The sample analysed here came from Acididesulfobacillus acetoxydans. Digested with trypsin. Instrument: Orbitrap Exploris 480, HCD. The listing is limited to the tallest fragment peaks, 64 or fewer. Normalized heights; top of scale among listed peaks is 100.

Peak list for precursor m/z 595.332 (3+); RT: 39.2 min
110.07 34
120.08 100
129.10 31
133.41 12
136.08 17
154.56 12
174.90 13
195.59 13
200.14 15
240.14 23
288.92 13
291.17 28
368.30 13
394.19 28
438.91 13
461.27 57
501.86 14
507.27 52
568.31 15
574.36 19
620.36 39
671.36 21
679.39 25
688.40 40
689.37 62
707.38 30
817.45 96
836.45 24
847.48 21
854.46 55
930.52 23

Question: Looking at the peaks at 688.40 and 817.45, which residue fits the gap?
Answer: The separation is 129.05, consistent with glutamate (E) at residue mass 129.04.

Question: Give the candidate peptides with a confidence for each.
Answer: HQQILSFIENLGIGSK
Confidence in the match: 99%

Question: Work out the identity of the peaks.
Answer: 291.17 y(3), 461.27 y(5), 574.36 y(6), 688.40 y(7), 817.45 y(8), 394.19 b(3), 507.27 b(4), 620.36 b(5), 707.38 b(6), 854.46 b(7), 129.10 y(1)-H2O, 689.37 b(6)-H2O, 836.45 b(7)-H2O, 110.07 imm. H, 120.08 imm. F

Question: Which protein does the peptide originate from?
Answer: Bacterial regulatory s, gntR protein (DEACI_1973, A0A8S0Y3P3), residues 6 to 21.